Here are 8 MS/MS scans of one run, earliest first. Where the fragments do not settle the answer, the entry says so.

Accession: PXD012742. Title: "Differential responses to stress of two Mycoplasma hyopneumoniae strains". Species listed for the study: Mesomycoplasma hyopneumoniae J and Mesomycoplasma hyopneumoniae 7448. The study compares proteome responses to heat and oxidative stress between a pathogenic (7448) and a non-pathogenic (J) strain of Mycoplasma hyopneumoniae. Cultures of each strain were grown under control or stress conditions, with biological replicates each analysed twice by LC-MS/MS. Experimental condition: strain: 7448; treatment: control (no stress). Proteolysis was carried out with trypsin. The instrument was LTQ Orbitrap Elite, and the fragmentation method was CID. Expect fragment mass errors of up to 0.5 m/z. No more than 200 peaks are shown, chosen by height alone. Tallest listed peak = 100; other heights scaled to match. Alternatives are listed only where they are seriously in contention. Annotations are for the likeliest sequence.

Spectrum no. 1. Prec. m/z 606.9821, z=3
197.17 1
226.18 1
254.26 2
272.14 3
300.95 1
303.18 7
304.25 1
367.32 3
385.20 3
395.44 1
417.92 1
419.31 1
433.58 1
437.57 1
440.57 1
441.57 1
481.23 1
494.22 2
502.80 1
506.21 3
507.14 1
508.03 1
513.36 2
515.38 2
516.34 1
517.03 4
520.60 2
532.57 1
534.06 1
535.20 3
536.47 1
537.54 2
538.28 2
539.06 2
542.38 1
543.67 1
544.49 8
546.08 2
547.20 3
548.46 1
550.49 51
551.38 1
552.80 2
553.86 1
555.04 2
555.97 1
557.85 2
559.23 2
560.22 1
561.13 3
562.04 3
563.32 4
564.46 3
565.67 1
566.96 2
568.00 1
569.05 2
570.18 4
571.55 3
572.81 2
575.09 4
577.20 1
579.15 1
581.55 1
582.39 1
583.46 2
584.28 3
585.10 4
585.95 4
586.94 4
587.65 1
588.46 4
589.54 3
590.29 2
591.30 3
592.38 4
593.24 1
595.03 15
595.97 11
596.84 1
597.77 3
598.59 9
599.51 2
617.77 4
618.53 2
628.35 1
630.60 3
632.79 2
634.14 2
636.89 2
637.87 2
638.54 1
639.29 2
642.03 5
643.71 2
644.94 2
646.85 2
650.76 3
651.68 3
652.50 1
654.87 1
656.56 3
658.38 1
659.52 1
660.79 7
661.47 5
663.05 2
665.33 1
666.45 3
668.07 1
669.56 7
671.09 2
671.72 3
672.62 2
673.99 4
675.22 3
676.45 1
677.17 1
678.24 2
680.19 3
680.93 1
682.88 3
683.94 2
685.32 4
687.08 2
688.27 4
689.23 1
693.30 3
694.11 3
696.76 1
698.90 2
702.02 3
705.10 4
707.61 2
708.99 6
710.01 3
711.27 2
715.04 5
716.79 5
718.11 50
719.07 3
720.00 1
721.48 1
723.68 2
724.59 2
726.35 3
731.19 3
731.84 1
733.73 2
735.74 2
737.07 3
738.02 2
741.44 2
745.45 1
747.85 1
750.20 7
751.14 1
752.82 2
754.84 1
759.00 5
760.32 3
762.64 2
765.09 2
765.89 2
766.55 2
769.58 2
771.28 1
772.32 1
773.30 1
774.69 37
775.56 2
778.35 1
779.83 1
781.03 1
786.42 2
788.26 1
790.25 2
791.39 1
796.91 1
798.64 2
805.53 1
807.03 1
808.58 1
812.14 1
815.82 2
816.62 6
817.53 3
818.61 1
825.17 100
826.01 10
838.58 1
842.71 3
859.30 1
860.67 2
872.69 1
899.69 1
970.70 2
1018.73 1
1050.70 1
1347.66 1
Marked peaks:
303.18 y2
718.11 y12^2
774.69 y13^2
825.17 y14^2
550.49 y14^3
272.14 b3
598.59 b11-18^2
Possible peptides:
- GITINTAHIEYSTDKR (near certain, 99%)
Modifications: none; Share of listed intensity explained: 36%; Backbone bonds with an ion: 4 of 15

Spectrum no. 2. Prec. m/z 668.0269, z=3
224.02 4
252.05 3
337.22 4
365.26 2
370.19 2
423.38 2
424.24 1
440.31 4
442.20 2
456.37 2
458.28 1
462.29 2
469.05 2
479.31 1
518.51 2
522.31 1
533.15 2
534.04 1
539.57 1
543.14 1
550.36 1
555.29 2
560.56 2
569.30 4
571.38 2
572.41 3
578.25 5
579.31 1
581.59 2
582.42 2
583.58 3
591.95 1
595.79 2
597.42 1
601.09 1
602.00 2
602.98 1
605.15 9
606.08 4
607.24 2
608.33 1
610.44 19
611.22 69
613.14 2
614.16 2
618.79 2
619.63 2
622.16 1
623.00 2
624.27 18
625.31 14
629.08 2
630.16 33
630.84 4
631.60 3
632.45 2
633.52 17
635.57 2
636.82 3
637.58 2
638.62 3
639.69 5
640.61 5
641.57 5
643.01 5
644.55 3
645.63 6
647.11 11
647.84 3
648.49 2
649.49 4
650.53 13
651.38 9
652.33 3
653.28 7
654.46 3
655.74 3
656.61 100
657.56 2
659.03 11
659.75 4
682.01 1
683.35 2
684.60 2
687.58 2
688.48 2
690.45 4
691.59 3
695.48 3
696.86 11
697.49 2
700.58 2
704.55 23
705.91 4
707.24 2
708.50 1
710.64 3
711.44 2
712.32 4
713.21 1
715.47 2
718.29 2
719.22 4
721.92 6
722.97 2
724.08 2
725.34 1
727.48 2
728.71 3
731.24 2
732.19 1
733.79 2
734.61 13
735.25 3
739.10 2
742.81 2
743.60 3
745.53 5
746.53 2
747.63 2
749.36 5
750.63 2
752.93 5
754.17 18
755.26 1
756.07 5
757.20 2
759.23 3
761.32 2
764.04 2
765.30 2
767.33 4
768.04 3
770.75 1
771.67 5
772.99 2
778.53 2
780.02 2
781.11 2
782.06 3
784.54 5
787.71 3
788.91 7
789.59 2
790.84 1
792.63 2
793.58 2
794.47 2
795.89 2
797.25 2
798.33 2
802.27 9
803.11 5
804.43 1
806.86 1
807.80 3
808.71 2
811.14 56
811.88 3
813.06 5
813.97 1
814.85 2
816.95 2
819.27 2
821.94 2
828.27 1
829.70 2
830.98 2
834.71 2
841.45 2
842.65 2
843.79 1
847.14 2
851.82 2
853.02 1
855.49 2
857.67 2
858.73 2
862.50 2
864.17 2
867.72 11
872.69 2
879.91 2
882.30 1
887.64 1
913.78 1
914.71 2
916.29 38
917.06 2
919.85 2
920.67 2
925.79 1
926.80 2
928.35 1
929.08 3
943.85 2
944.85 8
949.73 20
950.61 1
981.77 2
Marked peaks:
704.55 y11^2
754.17 y12^2
811.14 y13^2
867.72 y14^2
916.29 y15^2
611.22 y15^3
630.16 y16^3
802.27 y13-18^2 or y13-17^2
Possible peptides:
- NGPINVELELKRSEFEK (very likely, 95%)
Modifications: none; Share of listed intensity explained: 27%; Backbone bonds with an ion: 6 of 16

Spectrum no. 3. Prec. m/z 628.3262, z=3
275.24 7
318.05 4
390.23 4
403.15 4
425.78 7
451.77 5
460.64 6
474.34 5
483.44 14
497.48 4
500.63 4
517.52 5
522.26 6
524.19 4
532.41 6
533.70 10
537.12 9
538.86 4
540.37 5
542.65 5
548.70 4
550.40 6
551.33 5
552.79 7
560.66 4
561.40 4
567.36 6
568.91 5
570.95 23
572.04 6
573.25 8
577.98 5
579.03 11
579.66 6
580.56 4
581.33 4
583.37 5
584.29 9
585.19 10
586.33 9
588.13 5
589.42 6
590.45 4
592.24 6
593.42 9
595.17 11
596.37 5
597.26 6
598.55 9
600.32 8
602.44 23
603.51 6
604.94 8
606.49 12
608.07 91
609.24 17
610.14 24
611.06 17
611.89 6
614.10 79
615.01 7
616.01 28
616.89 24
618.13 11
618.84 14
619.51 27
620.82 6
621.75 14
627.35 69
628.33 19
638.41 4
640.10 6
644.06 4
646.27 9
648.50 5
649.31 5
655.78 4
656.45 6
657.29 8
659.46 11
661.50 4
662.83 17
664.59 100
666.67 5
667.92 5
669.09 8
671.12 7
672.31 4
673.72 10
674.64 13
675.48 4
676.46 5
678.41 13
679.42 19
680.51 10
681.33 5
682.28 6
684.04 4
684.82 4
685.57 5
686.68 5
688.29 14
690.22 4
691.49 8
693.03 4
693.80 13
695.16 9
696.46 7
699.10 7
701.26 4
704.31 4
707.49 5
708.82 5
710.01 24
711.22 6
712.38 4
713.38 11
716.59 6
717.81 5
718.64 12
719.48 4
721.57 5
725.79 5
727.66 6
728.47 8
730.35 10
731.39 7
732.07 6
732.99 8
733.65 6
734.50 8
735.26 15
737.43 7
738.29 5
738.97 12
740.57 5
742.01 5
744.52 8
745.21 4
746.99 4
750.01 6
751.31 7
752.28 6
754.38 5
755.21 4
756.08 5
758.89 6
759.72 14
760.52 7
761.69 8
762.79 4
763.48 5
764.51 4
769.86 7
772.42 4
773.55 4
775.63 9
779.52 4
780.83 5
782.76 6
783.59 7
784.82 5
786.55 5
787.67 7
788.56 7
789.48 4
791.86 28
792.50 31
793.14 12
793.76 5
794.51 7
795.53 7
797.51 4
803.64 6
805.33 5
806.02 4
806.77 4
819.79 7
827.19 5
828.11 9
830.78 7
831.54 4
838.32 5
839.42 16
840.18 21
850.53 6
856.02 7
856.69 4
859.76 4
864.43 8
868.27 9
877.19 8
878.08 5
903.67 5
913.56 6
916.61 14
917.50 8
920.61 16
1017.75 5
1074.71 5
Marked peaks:
275.24 y2
608.07 y5
679.42 y6
792.50 y7
920.61 y8
646.27 b5-18
664.59 b5 or b12-18^2
609.24 y5+i
680.51 y6+i
Possible peptides:
- EK[+42.0106]NSYDAIQLAAFDKK (very likely, 90%)
- [+42.0106]-EKNSYDAIQLAAFDKK (long shot, 5%)
The peaks do not settle the modification site.
Modifications: acetylation on K2; Share of listed intensity explained: 16%; Backbone bonds with an ion: 5 of 15

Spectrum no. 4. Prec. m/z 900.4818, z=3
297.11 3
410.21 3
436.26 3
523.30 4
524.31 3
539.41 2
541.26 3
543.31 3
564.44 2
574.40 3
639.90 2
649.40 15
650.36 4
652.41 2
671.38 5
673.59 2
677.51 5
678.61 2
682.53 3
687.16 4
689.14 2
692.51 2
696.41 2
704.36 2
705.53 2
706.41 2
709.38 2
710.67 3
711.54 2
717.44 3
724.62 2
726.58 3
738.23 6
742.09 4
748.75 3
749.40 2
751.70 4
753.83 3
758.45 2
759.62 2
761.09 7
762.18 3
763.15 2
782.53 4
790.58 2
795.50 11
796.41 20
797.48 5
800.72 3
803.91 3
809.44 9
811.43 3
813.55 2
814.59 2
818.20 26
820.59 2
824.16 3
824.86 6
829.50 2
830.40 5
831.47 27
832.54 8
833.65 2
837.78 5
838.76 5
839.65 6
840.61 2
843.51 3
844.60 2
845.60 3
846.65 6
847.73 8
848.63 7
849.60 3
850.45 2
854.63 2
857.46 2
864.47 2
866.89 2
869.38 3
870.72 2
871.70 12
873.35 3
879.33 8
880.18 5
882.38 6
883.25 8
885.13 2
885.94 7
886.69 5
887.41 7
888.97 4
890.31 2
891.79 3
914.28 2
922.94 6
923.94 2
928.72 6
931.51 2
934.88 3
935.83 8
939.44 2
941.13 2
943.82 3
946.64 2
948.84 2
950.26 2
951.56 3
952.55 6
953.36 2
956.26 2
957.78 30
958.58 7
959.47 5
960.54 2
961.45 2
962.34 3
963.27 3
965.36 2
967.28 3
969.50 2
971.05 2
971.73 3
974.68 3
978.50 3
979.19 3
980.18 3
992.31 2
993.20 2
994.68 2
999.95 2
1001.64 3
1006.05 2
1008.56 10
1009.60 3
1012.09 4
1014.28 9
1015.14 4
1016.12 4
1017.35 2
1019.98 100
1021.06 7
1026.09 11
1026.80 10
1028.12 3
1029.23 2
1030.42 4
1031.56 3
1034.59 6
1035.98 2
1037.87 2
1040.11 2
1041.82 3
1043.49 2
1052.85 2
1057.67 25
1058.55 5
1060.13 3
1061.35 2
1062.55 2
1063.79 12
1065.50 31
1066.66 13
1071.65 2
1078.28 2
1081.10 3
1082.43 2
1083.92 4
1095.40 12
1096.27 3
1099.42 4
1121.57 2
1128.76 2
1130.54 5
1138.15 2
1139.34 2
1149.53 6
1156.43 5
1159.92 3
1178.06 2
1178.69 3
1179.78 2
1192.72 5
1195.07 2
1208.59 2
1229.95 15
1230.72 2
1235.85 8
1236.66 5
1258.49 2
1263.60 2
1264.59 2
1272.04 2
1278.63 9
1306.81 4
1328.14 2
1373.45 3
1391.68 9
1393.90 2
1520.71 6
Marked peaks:
649.40 y5
796.41 y6
1008.56 y8
1065.50 y9
1178.69 y10
1235.85 y11
1306.81 y12
871.70 y17^2
1063.79 y21^2
1229.95 y24^2
574.40 b5
830.40 b8
818.20 b17^2
809.44 b17-17^2 or b17-18^2
1026.09 b21^2 or y20-18^2
650.36 y5+i
797.48 y6+i
1009.60 y8+i
1066.66 y9+i
1179.78 y10+i
1236.66 y11+i
Possible peptides:
- LQFNAGQAKPGPALAGLGIVM[+15.9949]PEFTR (near certain, 99%)
Modifications: oxidation on M21; Share of listed intensity explained: 22%; Backbone bonds with an ion: 11 of 25

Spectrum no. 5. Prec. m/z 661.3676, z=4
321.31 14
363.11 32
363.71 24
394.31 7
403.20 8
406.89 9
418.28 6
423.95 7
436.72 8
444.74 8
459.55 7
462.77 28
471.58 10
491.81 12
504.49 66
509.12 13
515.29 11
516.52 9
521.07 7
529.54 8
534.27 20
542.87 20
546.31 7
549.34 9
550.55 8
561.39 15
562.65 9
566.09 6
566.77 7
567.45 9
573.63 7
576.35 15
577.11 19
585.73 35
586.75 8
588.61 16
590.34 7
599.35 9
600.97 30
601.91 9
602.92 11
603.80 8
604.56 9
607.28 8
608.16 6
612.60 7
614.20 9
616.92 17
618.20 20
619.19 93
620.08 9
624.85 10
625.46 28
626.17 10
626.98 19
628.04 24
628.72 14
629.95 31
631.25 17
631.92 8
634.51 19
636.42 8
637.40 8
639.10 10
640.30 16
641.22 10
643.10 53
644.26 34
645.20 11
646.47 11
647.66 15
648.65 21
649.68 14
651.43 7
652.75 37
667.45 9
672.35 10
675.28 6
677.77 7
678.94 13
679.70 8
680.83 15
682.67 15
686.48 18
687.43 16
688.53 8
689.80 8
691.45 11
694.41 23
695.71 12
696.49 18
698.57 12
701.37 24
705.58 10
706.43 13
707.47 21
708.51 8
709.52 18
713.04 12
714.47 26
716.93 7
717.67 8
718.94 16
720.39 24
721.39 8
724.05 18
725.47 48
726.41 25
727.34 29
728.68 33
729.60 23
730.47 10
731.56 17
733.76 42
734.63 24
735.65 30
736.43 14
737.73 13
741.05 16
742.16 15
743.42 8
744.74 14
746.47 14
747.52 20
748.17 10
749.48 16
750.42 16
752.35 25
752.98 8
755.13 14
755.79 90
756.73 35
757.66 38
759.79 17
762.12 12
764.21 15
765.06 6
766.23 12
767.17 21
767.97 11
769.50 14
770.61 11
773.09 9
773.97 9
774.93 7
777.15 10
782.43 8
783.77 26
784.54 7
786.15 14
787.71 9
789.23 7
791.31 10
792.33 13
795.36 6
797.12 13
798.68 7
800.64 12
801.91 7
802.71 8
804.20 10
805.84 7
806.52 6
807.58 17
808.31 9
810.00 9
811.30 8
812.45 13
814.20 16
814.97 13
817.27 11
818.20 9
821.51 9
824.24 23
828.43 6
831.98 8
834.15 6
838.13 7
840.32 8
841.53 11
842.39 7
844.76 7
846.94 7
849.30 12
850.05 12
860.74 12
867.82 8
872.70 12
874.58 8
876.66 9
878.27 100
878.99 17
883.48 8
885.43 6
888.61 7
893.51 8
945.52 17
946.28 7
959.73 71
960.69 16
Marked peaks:
515.29 y4
725.47 y6
888.61 y7
945.52 y8
629.95 y17^3
885.43 b8
757.66 b14^2
878.27 b17^2
585.73 b17^3
959.73 b18^2
726.41 y6+i
Possible peptides:
- SIQKGLEEKMQAGILAGYPLINLR (toss-up, 40%)

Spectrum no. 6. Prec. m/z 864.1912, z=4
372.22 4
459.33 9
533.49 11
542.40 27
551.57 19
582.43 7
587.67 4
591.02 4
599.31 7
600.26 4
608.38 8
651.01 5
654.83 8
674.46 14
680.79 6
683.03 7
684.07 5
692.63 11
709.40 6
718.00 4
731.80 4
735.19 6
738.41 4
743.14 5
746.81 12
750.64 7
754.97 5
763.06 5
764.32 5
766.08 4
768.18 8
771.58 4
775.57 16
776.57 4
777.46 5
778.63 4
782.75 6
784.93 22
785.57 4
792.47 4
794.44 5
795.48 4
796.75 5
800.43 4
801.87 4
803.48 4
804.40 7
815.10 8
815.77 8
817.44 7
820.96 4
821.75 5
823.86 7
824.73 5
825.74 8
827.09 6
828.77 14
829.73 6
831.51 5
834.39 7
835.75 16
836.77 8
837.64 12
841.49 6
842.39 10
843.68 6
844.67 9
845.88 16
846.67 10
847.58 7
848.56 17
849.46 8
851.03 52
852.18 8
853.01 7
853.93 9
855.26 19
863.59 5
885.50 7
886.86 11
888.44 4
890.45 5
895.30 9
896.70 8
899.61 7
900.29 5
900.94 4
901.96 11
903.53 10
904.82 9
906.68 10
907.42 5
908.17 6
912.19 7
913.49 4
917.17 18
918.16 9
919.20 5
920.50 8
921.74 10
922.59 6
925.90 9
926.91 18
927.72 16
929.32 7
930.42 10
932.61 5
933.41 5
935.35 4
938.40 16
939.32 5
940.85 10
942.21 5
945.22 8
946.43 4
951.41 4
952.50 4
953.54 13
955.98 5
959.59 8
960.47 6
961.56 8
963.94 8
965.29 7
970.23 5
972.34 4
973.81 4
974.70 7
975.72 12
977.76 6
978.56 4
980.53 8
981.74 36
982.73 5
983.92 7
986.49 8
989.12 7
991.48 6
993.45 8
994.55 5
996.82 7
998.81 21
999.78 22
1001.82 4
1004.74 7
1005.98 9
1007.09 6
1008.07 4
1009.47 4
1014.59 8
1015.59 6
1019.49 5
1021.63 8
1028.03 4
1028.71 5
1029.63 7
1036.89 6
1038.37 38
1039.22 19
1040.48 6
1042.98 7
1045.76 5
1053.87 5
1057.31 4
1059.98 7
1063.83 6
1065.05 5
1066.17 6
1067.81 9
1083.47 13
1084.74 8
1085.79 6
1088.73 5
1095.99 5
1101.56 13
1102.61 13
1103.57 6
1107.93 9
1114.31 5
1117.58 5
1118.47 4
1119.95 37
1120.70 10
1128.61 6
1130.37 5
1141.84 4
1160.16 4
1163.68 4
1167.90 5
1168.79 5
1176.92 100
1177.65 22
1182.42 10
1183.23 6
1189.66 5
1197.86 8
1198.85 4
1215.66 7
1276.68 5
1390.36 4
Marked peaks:
459.33 y4
674.46 y6
775.57 y7
903.53 y8
1101.56 y10
551.57 y10^2
1215.66 y11
1005.98 y17^2
959.59 b8
981.74 b16^2
1038.37 b17^2
1119.95 b18^2
1176.92 b19^2
776.57 y7+i
960.47 b8+i
Possible peptides:
- FDQLRGQNEVEKFLEELYNPTQTSQSPQK (very likely, 95%)
Modifications: none; Share of listed intensity explained: 19%; Backbone bonds with an ion: 10 of 28

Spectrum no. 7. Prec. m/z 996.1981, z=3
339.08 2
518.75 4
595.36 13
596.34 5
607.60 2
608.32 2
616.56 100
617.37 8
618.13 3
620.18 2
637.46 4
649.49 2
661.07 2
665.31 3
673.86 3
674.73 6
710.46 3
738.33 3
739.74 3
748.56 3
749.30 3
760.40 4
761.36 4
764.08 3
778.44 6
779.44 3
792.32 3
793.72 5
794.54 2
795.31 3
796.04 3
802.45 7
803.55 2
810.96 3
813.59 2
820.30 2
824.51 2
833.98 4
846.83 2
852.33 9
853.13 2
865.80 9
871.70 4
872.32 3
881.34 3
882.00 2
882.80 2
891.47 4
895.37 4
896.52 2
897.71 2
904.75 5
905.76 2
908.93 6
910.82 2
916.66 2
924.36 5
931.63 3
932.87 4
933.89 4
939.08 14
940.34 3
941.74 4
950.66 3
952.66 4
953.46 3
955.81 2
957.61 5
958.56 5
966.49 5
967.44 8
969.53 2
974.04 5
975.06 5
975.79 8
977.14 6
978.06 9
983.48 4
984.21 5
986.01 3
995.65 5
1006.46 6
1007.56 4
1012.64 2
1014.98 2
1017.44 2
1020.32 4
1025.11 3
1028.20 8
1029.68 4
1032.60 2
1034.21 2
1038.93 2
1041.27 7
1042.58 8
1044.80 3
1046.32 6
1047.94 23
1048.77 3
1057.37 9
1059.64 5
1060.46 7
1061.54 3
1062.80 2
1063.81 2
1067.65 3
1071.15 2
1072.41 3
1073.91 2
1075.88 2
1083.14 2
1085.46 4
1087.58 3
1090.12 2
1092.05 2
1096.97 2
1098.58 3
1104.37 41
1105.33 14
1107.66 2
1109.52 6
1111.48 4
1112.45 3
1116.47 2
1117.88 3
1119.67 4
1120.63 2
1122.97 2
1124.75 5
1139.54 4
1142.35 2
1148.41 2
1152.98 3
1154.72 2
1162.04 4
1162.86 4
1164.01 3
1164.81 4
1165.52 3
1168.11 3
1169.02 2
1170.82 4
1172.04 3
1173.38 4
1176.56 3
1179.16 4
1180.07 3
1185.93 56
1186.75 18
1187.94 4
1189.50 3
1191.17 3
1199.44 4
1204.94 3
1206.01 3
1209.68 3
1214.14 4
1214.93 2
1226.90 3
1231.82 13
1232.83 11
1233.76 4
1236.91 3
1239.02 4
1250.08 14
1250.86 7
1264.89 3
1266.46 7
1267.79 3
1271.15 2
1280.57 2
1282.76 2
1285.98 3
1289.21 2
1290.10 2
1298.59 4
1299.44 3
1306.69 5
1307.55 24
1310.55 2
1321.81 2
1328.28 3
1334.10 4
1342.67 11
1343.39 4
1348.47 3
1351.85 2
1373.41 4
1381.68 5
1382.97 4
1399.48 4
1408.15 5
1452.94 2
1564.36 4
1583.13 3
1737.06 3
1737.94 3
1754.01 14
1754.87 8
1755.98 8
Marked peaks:
595.36 y4
710.46 y5
1231.82 y10
616.56 y10^2
852.33 y14^2
1047.94 y17^2
1104.37 y18^2
1185.93 y19^2
1250.08 y20^2
1342.67 y22^2
967.44 b17-18^2
596.34 y4+i
1232.83 y10+i
Possible peptides:
- GVM[+15.9949]ANKYIDYLVQEDPVLLVDYTRR (very likely, 90%)
Modifications: oxidation on M3; Share of listed intensity explained: 29%; Backbone bonds with an ion: 9 of 24

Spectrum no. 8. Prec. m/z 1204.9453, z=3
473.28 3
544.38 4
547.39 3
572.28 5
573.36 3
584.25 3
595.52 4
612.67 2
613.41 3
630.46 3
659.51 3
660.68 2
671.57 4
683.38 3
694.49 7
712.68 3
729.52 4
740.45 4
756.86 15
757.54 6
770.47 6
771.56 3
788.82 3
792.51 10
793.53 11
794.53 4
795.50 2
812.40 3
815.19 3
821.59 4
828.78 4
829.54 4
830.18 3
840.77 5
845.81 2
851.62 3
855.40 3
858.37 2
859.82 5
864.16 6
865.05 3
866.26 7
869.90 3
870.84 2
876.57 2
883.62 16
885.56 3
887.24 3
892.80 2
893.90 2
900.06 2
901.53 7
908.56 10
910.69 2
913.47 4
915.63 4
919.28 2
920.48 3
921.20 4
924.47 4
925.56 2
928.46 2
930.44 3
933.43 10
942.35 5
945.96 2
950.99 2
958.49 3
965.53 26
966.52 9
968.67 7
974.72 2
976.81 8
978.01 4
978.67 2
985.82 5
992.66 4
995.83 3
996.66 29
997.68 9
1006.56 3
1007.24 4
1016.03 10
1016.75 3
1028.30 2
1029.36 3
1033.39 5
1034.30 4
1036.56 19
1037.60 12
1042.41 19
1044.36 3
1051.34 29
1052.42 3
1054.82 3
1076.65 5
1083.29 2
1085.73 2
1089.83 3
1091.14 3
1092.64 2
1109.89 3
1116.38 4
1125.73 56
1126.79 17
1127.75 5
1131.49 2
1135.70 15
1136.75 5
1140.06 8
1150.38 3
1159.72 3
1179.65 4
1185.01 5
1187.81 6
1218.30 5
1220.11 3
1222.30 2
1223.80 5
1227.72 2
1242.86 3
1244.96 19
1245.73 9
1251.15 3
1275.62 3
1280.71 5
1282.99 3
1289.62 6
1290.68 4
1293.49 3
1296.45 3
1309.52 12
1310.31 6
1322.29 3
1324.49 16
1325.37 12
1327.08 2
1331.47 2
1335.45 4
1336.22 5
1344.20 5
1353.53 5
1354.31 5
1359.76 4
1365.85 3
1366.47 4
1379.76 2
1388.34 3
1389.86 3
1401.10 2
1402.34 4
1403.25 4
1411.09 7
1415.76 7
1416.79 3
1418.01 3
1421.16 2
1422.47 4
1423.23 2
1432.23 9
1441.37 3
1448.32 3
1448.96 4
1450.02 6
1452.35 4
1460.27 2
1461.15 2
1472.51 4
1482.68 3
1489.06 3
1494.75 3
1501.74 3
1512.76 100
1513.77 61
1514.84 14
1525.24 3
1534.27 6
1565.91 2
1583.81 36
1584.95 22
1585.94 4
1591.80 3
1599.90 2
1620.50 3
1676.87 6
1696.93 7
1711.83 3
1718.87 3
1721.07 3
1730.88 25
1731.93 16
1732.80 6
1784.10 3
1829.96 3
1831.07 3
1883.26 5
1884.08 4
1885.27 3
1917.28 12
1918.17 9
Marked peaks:
547.39 y5
694.49 y6
793.53 y7
908.56 y8
965.53 y9
1036.56 y10
1415.76 y13
1512.76 y14
756.86 y14^2
1583.81 y15
792.51 y15^2
1730.88 y16
1829.96 y17
1244.96 y23^2
1309.52 y24^2
770.47 b8
883.62 b9
996.66 b10
1125.73 b11
1696.93 b16
1784.10 b17
1016.03 b19^2
1051.34 b20^2
1042.41 b20-18^2
933.43 b18-18^2 or b18-17^2
771.56 b8+i
794.53 y7+i
966.52 y9+i
997.68 b10+i
1037.60 y10+i
1126.79 b11+i
1416.79 y13+i
1513.77 y14+i
1584.95 y15+i
1731.93 y16+i
1831.07 y17+i
Possible peptides:
- ARDAVGTVLLEPIM[+15.9949]DVSVFAPSEYAGDVM[+15.9949]GDLSR (very likely, 90%)
Modifications: oxidation on M14 and oxidation on M29; Share of listed intensity explained: 50%; Backbone bonds with an ion: 16 of 33